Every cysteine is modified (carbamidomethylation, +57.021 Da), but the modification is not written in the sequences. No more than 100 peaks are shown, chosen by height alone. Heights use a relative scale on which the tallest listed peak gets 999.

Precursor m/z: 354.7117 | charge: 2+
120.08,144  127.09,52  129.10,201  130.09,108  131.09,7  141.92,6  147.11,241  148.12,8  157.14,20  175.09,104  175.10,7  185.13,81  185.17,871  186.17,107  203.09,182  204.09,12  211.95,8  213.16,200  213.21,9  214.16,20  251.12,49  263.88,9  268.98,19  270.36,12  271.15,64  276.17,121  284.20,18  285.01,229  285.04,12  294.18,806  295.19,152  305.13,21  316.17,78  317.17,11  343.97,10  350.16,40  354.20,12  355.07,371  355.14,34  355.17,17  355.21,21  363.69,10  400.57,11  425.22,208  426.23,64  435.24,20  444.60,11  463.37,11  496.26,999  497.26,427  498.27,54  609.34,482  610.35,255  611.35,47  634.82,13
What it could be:
1. VLAMFK [99%]
Monoisotopic mass: 707.4040 Da; Explained intensity: 85%; Bond coverage: 5 of 5; Species: Homo sapiens; Neutral mass: 707.409 Da; Residues whose order the peaks leave open: none
Ion assignments:
120.08  F immonium
129.10  y_1-H2O
130.09  y_1-NH3
147.11  y_1
148.12  y_1 M+1
157.14  int LA-CO
175.09  int AM-CO
185.13  int LA
185.17  a_2
186.17  a_2 M+1
203.09  int AM
204.09  int AM M+1
213.16  b_2
214.16  b_2 M+1
276.17  y_2-H2O
284.20  b_3
294.18  y_2
295.19  y_2 M+1
316.17  int LAM
317.17  int LAM M+1
350.16  int AMF
425.22  y_3
426.23  y_3 M+1
496.26  y_4
497.26  y_4 M+1
498.27  y_4 M+2
609.34  y_5
610.35  y_5 M+1
611.35  y_5 M+2

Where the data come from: Material from Homo sapiens was analysed. The proteins underwent trypsin digestion. Acquired with HCD fragmentation.